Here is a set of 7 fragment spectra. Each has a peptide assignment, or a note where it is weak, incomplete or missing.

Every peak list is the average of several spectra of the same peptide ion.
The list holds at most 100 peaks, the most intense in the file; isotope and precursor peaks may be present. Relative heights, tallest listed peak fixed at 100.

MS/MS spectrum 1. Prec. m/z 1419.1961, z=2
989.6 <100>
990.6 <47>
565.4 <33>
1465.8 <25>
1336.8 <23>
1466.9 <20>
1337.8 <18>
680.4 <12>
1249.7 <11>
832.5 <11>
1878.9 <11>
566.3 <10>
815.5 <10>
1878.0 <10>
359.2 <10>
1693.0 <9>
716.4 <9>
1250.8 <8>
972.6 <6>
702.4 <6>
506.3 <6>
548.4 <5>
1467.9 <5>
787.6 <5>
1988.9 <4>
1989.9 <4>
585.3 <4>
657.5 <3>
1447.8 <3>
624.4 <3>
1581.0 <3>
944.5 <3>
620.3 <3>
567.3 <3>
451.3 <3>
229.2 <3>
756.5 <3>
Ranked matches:
* LNMMENVQGELIESFLPVLDNFER (prob. 90%)
Theoretical neutral mass: 2836.3776 Da; Share of listed intensity explained: 85%; Order taken from the database: L1-M3, M4-V7, G9-I12, F15-L16, P17-L19, F22-R24
What each peak is:
359.2  b3
451.3  y3
548.4  y4-NH3
565.4  y4
566.3  y4 13C
680.4  y5
716.4  b6-NH3
815.5  b7-NH3
832.5  b7
972.6  y8-NH3
989.6  y8
990.6  y8 13C
1249.7  y10
1250.8  y10 13C
1336.8  y11
1337.8  y11 13C
1447.8  y12-H2O
1465.8  y12
1466.9  y12 13C
1878.0  y16
1878.9  y16 13C

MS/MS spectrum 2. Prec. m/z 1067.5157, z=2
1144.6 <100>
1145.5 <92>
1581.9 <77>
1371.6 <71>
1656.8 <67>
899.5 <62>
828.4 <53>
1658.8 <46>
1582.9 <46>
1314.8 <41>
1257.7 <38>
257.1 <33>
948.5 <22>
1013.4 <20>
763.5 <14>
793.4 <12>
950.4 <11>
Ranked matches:
* MNFC[Carbamidomethyl]PLGAC[Carbamidomethyl]ALAGTGLPIDR (prob. 90%)
Theoretical neutral mass: 2133.0169 Da; Share of listed intensity explained: 45%; Order taken from the database: M1-C4, P5-L6, A8-L11, G13-R20
What each peak is:
763.5  b6
828.4  y8
899.5  y9
1314.8  y13
1371.6  y14
1581.9  y16
1582.9  y16 13C

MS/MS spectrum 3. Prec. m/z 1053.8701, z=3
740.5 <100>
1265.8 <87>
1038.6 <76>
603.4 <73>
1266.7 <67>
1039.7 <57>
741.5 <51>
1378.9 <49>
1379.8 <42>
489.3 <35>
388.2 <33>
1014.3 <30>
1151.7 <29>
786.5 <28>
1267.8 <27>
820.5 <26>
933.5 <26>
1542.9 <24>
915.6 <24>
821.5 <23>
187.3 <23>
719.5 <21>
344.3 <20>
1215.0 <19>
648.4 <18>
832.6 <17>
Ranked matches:
* LTEEEIAFIAQSATNYINLAQVHAAENAK (prob. 90%)
Theoretical neutral mass: 3158.5884 Da; Share of listed intensity explained: 73%; Order taken from the database: L1-E3, E4-A7, I9-Y16, A20-V22, A24-K29
What each peak is:
187.3  a2
344.3  b3
603.4  y6
740.5  y7
741.5  y7 13C
786.5  b7
915.6  b8-H2O
933.5  b8
1038.6  y10
1039.7  y10 13C
1151.7  y11
1265.8  y12
1266.7  y12 13C
1378.9  y13
1379.8  y13 13C

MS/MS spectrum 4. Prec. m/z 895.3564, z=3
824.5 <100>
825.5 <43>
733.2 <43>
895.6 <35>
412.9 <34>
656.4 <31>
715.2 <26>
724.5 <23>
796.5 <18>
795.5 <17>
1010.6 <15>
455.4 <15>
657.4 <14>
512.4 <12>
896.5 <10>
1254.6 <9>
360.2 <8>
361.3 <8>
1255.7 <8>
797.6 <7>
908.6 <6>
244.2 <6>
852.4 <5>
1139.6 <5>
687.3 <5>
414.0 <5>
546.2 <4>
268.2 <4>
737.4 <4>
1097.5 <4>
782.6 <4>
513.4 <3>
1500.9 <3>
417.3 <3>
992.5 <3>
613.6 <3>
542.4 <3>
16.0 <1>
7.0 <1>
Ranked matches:
* M[Oxidation]YQ[Deamidated]GAGEDMGGAGGMDEDAPAGSGGPGPK (prob. 55%)
* MYQ[Deamidated]GAGEDM[Oxidation]GGAGGMDEDAPAGSGGPGPK (prob. 20%)
* MYQ[Deamidated]GAGEDMGGAGGM[Oxidation]DEDAPAGSGGPGPK (prob. 10%)
Localization is not certain.
What each peak is (first sequence):
244.2  y2
412.9  y10^2
455.4  y5
512.4  y6
513.4  y6 13C
656.4  y8
657.4  y8 13C
737.4  b7-NH3
824.5  y10
825.5  y10 13C
852.4  b8-NH3
908.6  y21^2
992.5  y12-H2O
1010.6  y12
1097.5  b11-NH3
1139.6  y13
1254.6  y14
1255.7  y14 13C

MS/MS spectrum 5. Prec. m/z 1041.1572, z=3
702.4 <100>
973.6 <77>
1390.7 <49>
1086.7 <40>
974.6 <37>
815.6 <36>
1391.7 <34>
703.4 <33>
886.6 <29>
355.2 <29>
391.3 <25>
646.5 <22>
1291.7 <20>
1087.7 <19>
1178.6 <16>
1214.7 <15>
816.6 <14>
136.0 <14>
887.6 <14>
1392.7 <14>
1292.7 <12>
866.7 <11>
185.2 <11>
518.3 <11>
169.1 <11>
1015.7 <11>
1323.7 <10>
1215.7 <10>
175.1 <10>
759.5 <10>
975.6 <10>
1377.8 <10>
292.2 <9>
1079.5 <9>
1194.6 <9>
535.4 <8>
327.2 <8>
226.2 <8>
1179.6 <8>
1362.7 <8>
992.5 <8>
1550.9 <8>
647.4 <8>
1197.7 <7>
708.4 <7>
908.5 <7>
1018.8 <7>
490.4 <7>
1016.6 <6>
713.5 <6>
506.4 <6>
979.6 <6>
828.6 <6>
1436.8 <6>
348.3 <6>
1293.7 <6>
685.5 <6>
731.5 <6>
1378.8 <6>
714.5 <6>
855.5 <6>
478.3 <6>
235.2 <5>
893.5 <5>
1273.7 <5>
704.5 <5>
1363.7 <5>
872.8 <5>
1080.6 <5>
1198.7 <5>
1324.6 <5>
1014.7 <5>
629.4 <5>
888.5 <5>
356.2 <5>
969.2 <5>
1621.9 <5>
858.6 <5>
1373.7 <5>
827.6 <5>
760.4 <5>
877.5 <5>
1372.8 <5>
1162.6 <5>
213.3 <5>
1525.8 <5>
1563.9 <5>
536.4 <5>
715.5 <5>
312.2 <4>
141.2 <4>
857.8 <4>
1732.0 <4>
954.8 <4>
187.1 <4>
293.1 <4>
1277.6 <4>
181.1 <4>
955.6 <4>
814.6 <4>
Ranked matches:
* LVGEN[Deamidated]GHFC[Carbamidomethyl]FEVPAGEYQLSALPVDSER (prob. 99%)
Theoretical neutral mass: 3120.4499 Da; Share of listed intensity explained: 61%; Order taken from the database: L1-V2, G3-H7, C9-F10, P13-A14, G15-E16, P23-V24, S26-E27
What each peak is:
175.1  y1
185.2  a2
213.3  b2
391.3  y3
506.4  y4
646.5  b11^2
685.5  y6-NH3
702.4  y6
703.4  y6 13C
708.4  b7
815.6  y7
816.6  y7 13C
855.5  b8
866.7  y16^2
886.6  y8
887.6  y8 13C
973.6  y9
974.6  y9 13C
1018.8  b18^2
1086.7  y10
1087.7  y10 13C
1162.6  b10
1197.7  y11-NH3
1214.7  y11
1215.7  y11 13C
1273.7  b11-H2O
1291.7  b11
1292.7  b11 13C
1372.8  b12-H2O
1373.7  b12-NH3
1377.8  y12
1378.8  y12 13C
1390.7  b12
1391.7  b12 13C
1563.9  y14
1732.0  y16

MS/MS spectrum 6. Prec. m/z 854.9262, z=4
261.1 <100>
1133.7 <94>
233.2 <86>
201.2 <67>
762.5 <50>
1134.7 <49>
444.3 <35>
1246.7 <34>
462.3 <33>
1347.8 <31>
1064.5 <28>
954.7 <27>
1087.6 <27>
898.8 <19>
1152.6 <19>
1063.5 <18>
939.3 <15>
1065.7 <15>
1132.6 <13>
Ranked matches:
* MEEVAGPLYLRPQHGVEYTIEELNSVEWK (prob. 90%)
Theoretical neutral mass: 3415.6758 Da; Share of listed intensity explained: 70%; Order taken from the database: M1-E2, E3-H14, G15-Y18, E21-L23, N24-V26, E27-K29
What each peak is:
233.2  a2
261.1  b2
444.3  y3-H2O
462.3  y3
762.5  y6
898.8  y15^2
1133.7  y9
1134.7  y9 13C
1246.7  y10
1347.8  y11

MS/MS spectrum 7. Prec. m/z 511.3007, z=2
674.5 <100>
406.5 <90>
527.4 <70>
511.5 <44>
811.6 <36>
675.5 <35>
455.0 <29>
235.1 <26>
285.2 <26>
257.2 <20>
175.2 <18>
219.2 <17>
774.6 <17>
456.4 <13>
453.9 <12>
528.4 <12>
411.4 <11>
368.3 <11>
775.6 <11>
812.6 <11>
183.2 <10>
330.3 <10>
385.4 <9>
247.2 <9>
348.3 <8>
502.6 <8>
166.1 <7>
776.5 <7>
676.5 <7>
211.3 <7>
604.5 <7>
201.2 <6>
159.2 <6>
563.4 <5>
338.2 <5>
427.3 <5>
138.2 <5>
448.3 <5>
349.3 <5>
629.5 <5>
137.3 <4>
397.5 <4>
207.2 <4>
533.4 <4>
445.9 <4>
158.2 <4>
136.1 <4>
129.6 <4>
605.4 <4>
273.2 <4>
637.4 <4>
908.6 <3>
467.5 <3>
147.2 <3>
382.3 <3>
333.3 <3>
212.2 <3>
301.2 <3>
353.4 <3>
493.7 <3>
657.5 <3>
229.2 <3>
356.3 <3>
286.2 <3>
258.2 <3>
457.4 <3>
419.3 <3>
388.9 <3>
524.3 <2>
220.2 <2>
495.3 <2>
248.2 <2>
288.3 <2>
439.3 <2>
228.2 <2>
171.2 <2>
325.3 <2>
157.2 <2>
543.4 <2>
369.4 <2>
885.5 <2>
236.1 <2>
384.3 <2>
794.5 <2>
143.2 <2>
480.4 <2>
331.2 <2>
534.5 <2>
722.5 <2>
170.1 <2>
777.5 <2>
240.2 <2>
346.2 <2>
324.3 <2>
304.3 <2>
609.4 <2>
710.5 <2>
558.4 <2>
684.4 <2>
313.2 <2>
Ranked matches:
* LPHFAAPLR (prob. 99%)
Theoretical neutral mass: 1020.5869 Da; Share of listed intensity explained: 55%; Order taken from the database: none
What each peak is:
157.2  y1-H2O
158.2  y1-NH3
175.2  y1
183.2  a2
211.3  b2
288.3  y2
330.3  b3-H2O
348.3  b3
368.3  y3-NH3
369.4  y3-NH3 13C
385.4  y3
406.5  y7^2
439.3  y4-NH3
455.0  y8^2
456.4  y4
457.4  y4 13C
495.3  b4
527.4  y5
528.4  y5 13C
637.4  b6
657.5  y6-NH3
674.5  y6
675.5  y6 13C
811.6  y7
812.6  y7 13C
908.6  y8

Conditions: Organism(s): Zea mays. Fragmentation by HCD. MS2 resolution: low (0.5 m/z tolerance).